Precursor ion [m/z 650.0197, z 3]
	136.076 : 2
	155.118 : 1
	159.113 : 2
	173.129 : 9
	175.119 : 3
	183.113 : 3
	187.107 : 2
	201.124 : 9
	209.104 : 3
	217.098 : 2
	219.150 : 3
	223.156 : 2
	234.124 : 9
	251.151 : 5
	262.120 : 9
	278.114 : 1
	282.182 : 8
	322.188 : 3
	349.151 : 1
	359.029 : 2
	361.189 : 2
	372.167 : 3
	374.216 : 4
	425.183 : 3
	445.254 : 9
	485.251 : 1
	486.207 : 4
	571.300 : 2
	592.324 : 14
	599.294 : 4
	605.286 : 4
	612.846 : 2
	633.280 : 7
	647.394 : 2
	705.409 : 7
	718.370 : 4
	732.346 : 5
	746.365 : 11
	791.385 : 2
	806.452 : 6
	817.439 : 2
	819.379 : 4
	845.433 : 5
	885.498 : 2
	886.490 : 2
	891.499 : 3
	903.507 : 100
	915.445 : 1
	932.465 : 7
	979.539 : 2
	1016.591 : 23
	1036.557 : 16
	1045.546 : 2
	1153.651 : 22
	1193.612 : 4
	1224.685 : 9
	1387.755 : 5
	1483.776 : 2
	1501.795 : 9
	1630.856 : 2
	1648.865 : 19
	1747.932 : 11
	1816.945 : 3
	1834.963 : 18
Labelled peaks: y1 +R at 175.119, y3 +AQ at 374.216, y4 +A at 445.254, y5 +F at 592.324, y6 +L at 705.409, y7 +T at 806.452, y8 +P at 903.507, y9 +L at 1016.591, y10 +H at 1153.651, y11 +A at 1224.685, y11++ at 612.846, y12 +Y at 1387.755, y13 +N at 1501.795, y14 +F at 1648.865, y15 +V at 1747.932, y16 +S at 1834.963, b2 +LS at 201.124, b8 at 932.465, b9 +L at 1045.546, y8-H2O at 885.498, y13-H2O at 1483.776, y14-H2O at 1630.856, y16-H2O at 1816.945, b2-H2O at 183.113, b3-H2O at 282.182, b8-NH3 at 915.445, a2 at 173.129, internal-SV-CO at 159.113, internal-SV at 187.107, internal-AH at 209.104, internal-HL-CO at 223.156, internal-FN-CO at 234.124, internal-HL at 251.151, internal-FN at 262.120, internal-NY at 278.114, internal-AHL at 322.188, internal-NYA at 349.151, internal-VFN at 361.189, internal-YAH at 372.167, internal-FNY at 425.183, internal-YAHL at 485.251, internal-NYAH at 486.207, immonium Y at 136.076
Putative peptide: LSVFNYAHLPTLFAAQR
P(correct): 99%
Competing matches: none in contention
Elemental formula: C92H138N24O23; Error: +0.3 ppm; Intensity explained: 81%; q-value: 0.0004; Precursor neutral mass: 1947.037 Da

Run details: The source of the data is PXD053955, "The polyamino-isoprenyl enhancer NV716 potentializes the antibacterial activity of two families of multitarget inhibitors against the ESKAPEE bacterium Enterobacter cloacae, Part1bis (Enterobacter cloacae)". Species of origin: Enterobacter cloacae. Conditions of this sample: strain: ATCC 23355; material: cell lysate; extract: streptavidin enrichment of click-labelled proteins. Proteins were proteolysed with trypsin. The mass spectrometer used for acquisition was Q Exactive Plus. Charge deconvolution was applied to those fragments whose charge was readable.